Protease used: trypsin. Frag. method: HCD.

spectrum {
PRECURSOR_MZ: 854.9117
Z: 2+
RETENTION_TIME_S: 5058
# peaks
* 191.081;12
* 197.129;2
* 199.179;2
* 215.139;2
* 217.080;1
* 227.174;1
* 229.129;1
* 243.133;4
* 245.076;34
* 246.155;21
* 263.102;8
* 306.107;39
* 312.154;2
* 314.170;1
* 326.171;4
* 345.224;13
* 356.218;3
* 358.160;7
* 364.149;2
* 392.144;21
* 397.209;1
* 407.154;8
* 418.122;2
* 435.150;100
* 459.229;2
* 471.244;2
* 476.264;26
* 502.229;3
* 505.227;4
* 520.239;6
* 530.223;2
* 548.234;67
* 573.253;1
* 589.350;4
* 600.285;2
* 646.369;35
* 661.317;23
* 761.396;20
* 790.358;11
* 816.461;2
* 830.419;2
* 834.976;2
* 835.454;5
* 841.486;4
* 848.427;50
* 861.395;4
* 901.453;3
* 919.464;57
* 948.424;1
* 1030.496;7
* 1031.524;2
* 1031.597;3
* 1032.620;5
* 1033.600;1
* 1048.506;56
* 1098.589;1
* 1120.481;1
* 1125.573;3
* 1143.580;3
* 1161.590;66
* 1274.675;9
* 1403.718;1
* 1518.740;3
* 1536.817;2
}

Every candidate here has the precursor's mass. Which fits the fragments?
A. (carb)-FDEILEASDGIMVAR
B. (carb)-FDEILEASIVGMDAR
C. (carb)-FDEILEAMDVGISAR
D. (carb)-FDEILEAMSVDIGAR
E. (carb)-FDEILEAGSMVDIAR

Answer: A ((carb)-FDEILEASDGIMVAR).

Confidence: 99%
Identified fragments: {"b1": 191.081, "internal IL-CO": 199.179, "internal EI-CO": 215.139, "internal DE-CO": 217.080, "internal IL": 227.174, "y2-NH3": 229.129, "internal EI": 243.133, "internal DE": 245.076, "y2": 246.155, "b2": 306.107, "internal LEA": 314.170, "y3": 345.224, "internal EIL": 356.218, "internal DEI": 358.160, "a3": 407.154, "b3": 435.150, "internal DEIL": 471.244, "y4": 476.264, "a4": 520.239, "b4-H2O": 530.223, "b4": 548.234, "y5": 589.350, "y6": 646.369, "b5": 661.317, "y7": 761.396, "b6": 790.358, "y8-H2O": 830.419, "y8": 848.427, "b7": 861.395, "y9-H2O": 901.453, "y9": 919.464, "b8": 948.424, "y10-H2O": 1030.496, "y10": 1048.506, "b10": 1120.481, "y11-H2O": 1143.580, "y11": 1161.590, "y12": 1274.675, "y13": 1403.718, "y14": 1518.740}